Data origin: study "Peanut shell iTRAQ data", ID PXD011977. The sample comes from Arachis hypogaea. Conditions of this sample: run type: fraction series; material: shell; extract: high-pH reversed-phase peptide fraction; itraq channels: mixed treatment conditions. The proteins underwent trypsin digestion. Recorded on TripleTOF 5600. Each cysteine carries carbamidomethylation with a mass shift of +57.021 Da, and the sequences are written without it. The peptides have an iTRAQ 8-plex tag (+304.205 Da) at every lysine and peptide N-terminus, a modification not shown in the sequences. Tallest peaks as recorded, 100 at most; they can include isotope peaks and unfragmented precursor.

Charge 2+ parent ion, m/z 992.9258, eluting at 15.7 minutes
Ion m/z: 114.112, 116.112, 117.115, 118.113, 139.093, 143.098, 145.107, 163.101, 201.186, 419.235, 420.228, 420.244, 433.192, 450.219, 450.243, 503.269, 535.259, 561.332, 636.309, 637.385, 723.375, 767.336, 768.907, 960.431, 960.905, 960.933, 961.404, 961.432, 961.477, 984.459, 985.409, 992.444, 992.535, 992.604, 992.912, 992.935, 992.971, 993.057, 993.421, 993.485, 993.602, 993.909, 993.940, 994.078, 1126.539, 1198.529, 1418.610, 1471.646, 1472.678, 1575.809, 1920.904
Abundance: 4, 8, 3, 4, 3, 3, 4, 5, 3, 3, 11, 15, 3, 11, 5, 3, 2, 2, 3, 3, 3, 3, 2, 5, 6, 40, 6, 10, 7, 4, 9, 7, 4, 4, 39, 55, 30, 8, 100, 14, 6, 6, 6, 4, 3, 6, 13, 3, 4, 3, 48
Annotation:
  450.243 y(4)
  636.309 y(6)
  767.336 y(7)
  985.409 y(9)
  1198.529 y(11)
  1418.610 y(13)
  420.244 b(1)
  723.375 b(4)-CH4SO
  1471.646 b(11)-CH4SO
  960.933 precursor-CH4SO 2+
  992.935 precursor 2+
  114.112 tag reporter
  116.112 tag reporter
  117.115 tag reporter
  118.113 tag reporter
  961.432 precursor-CH4SO 2+ 13C
  993.421 precursor 2+ 13C
  993.909 precursor 2+ 13C2
Candidate peptides:
* DM[Oxidation]GYNVSMMADSTSR, firm, 99%
PTMs: oxidation on M2
Precursor error: -13.7 ppm
Intensity explained: 52%
Organism: Arachis hypogaea
Measured neutral mass: 1983.837 Da
Residues the ladder does not order: G3-Y4, N5-V6, S7-M8, A10-D11, S12-R15